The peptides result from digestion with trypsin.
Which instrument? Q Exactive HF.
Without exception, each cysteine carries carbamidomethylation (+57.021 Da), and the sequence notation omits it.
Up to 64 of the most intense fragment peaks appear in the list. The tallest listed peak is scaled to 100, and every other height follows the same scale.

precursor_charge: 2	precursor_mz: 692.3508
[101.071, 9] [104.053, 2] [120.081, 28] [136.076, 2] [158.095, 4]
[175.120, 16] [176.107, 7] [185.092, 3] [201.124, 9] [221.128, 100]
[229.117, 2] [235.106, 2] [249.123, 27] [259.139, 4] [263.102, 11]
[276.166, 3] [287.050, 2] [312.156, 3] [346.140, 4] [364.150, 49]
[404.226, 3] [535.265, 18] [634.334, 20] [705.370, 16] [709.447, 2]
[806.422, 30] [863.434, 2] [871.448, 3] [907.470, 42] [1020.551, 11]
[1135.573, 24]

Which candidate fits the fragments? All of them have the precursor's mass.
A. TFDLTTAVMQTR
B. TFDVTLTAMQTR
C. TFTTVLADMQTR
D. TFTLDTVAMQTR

TFDLTTAVMQTR, option A. Counting the matched b and y ions gives 12 for A, 8 for B, 6 for C and 8 for D.

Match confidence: firm
Peaks accounted for: immonium Q = 101.07 | immonium M = 104.05 | immonium F = 120.08 | y1-NH3 = 158.10 | y1 = 175.12 | internal-DL-CO = 201.12 | a2 = 221.13 | internal-DL = 229.12 | internal-FD-CO = 235.11 | b2 = 249.12 | y2-NH3 = 259.14 | internal-FD = 263.10 | y2 = 276.17 | b3-H2O = 346.14 | b3 = 364.15 | y3 = 404.23 | y4 = 535.27 | y5 = 634.33 | y6 = 705.37 | y7 = 806.42 | y8 = 907.47 | y9 = 1020.55 | y10 = 1135.57